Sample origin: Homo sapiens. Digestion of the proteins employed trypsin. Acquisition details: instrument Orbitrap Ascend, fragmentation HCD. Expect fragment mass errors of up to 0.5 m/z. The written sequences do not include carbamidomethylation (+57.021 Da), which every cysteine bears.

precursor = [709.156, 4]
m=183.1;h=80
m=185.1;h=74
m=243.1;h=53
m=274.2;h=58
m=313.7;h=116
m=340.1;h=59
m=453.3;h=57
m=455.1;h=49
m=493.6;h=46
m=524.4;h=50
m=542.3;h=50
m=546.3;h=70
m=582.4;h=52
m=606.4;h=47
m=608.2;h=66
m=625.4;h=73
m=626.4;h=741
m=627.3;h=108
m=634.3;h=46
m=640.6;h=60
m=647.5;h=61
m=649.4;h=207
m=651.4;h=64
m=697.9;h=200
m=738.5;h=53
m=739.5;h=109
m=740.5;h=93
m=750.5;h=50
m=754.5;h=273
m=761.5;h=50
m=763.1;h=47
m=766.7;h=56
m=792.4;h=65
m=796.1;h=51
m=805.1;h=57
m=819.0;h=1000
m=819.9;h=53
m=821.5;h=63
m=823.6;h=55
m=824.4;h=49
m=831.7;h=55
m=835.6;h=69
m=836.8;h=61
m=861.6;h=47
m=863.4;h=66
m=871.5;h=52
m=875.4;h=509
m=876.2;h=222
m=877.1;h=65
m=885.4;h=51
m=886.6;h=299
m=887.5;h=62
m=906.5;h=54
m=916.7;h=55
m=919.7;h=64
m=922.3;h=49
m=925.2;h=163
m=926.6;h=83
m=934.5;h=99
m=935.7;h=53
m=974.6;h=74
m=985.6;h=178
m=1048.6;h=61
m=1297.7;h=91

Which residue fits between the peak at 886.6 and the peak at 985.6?
The match is valine (V): gap 99.0, residue mass 99.1.

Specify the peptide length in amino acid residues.
25 residues.

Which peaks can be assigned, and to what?
185.1 (y(1) +R(+10.01)), 626.4 (y(5)), 313.7 (y(5)(2+)), 739.5 (y(6) +L), 886.6 (y(7) +F), 985.6 (y(8) +V), 647.5 (b(6)), 831.7 (b(8) +IA), 1297.7 (b(12)), 649.4 (b(12)(2+)), 697.9 (b(13)(2+) +P), 754.5 (b(14)(2+) +I), 819.0 (b(15)(2+) +E), 875.4 (b(16)(2+) +L), 925.2 (b(17)(2+) +V), 974.6 (b(18)(2+) +V), 627.3 (y(5) iso1), 887.5 (y(7) iso1)

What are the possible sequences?
K(+8.01)AQLVVIAHDVDPIELVVFLPALCR(+10.01) (0.99)

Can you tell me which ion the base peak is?
The annotation at m/z 819.0 is b(15)(2+), which stands for the first 15 residues (KAQLVVIAHDVDPIE), charge 2+.

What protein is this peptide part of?
Large ribosomal subunit protein eL8 (RPL7A, P62424), residues 151 to 175.

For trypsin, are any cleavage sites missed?
The peptide contains none.

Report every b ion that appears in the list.
b6, b8, b12, b13, b14, b15, b16, b17 and b18.